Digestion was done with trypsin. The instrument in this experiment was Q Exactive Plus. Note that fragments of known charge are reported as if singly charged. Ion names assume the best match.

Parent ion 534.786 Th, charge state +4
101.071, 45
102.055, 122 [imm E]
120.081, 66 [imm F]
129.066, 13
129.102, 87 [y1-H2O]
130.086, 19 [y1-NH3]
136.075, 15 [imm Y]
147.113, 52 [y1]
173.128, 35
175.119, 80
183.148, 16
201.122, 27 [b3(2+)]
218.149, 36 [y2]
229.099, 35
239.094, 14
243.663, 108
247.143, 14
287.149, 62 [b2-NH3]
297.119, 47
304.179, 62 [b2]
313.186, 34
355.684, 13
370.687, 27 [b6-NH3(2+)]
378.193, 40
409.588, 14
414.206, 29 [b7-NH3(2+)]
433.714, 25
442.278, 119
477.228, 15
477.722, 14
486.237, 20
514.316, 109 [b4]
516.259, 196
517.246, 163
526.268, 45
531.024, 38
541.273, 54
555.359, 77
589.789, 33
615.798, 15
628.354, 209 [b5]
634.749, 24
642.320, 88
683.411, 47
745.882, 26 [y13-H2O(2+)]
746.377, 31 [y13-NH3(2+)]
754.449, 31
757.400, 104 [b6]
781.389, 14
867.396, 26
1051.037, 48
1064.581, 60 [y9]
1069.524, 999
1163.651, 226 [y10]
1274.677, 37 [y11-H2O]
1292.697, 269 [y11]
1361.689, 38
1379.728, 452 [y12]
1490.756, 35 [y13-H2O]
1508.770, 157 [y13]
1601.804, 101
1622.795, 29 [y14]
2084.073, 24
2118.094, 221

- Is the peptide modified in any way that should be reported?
  No.

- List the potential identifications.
  FRPLNESEVNRGDKYIAK (99%)